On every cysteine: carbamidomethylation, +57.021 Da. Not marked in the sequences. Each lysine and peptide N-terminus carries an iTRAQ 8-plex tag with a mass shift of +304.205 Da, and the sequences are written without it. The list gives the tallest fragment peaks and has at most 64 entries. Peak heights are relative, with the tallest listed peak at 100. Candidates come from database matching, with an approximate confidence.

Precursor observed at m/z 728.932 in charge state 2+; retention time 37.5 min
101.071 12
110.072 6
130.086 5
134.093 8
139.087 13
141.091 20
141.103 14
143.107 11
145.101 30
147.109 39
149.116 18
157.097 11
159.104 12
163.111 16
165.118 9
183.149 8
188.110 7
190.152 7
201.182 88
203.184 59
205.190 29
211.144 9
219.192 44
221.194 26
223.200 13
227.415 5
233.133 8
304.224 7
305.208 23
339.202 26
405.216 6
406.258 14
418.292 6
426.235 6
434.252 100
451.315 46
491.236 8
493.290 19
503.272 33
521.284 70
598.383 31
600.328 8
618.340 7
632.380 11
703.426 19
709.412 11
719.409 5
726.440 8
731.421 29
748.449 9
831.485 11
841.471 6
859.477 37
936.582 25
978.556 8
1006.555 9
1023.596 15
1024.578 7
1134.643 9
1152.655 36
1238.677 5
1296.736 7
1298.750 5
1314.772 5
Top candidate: ESPLQFK
Est. probability: 99%
Other candidates: -
PTMs: only the fixed ones
Formula: C53[13C]14H109N15[15N]2O18
Theoretical neutral mass: 1455.8547 Da
Explained intensity: 47%
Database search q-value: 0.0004
Precursor neutral mass: 1455.849 Da
Residues the ladder does not order: none
Peaks accounted for:
101.071 imm(Q)
305.208 intact tag
339.202 int(PLQ)
406.258 a1
426.235 int(SPLQ)
434.252 b1
451.315 y1
493.290 a2
503.272 b2-H2O
521.284 b2
598.383 y2
600.328 b3-H2O
618.340 b3
703.426 a4
709.412 y3-NH3
726.440 y3
731.421 b4
831.485 a5
841.471 b5-H2O
859.477 b5
936.582 y5
978.556 a6
1006.555 b6
1023.596 y6

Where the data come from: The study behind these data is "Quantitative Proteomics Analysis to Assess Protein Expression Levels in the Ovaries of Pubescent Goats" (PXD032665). organism=Capra hircus. Sample details: strain: Anhui white goat; material: ovary; itraq mix: prepubertal and pubertal ovaries. Enzyme used for proteolysis: trypsin. Spectra were acquired on Q Exactive HF.